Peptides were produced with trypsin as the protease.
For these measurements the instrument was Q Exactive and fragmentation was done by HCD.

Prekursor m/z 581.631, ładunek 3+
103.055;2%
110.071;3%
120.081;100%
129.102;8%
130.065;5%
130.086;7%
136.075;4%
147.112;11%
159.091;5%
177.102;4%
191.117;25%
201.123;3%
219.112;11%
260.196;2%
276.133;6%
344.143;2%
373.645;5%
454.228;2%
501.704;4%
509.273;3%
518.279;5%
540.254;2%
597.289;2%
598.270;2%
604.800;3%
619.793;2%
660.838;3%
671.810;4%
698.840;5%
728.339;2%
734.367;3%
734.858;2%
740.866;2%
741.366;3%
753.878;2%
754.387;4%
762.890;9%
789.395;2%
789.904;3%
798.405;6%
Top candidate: FAGFLGDAANPTGILLK with a calcium ion in place of two protons (+37.947 Da) (unlocalised)
Posterior probability: 40%
Ions assigned: {"y1": 147.11, "y2": 260.20, "y13^2": 660.84, "y15^2": 762.89, "y16^2": 798.41, "b2": 219.11, "b3": 276.13, "y1-H2O": 129.10, "y1-NH3": 130.09, "y15-H2O^2": 753.88, "y16-H2O^2": 789.40, "b5-H2O": 518.28, "a2": 191.12, "F immonium": 120.08, "y15-H2O^2 13C": 754.39, "y16-H2O^2 13C": 789.90}